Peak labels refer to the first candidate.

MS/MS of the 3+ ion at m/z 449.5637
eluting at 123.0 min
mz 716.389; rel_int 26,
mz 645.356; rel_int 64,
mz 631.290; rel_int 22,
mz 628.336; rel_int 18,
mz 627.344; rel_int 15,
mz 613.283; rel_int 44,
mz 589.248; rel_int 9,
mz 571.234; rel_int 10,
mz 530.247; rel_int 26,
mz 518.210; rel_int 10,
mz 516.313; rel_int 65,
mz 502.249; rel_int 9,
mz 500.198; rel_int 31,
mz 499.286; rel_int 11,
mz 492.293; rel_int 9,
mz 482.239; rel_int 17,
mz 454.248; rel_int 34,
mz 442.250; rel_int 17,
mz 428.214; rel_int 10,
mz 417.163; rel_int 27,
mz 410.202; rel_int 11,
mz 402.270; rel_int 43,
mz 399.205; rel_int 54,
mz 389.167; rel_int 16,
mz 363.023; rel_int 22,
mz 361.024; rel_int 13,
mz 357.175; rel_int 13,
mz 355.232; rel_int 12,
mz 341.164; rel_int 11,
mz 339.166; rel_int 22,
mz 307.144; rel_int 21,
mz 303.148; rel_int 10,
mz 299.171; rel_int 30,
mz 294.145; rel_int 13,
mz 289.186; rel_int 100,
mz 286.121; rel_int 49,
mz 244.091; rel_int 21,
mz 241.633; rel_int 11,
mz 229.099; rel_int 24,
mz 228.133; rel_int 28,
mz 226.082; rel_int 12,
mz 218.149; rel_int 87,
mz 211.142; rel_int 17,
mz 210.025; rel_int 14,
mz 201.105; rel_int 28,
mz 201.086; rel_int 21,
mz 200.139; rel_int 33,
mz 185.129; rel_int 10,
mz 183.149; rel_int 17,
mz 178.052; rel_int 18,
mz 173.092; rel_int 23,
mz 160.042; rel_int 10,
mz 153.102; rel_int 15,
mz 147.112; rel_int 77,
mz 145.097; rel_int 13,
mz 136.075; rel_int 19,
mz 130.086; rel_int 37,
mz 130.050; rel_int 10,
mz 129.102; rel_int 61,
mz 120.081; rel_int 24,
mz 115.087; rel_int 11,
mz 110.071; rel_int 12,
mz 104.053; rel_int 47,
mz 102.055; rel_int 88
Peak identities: 147.112 y1 +K, 218.149 y2 +A, 289.186 y3 +A, 145.097 y3++, 402.270 y4 +L, 516.313 y5 +N, 645.356 y6 +E, 716.389 y7 +A, 211.142 b2 +LP, 399.205 b4 +MG, 530.247 b5 +M, 631.290 b6 +T, 129.102 y1-H2O, 130.086 y1-NH3, 200.139 y2-H2O, 499.286 y5-NH3, 627.344 y6-H2O, 613.283 b6-H2O, 183.149 a2, 502.249 a5, 173.092 internal-TA, 185.129 internal-LA, 201.086 internal-AE, 201.105 internal-PM-CO, 226.082 internal-EN-H2O, 228.133 internal-NL, 229.099 internal-PM, 244.091 internal-EN, 286.121 internal-PMG, 299.171 internal-NLA, 339.166 internal-ENL-H2O, 357.175 internal-ENL, 417.163 internal-PMGM, 428.214 internal-AENL, 518.210 internal-PMGMT, 589.248 internal-PMGMTA, 102.055 imm E, 104.053 imm M
Peptide candidates:
1) LPMGMTAENLAAK, probability 0.98
PTMs: none; Chemical formula: C57H99N15O18S2; Mass error: -3.1 ppm; Explained intensity: 76%; Cleavages seen: 10 of 12; Species: Mus musculus; Residues whose order the peaks leave open: L1-P2, M3-G4

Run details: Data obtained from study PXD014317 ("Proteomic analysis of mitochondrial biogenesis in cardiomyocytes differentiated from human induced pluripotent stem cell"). Species in the dataset: Homo sapiens and Mus musculus. Experimental condition: material: heart; time: adult (90 days); extract: mitochondria-enriched protein extract. The sample was digested using trypsin. The mass spectrometer was Q Exactive.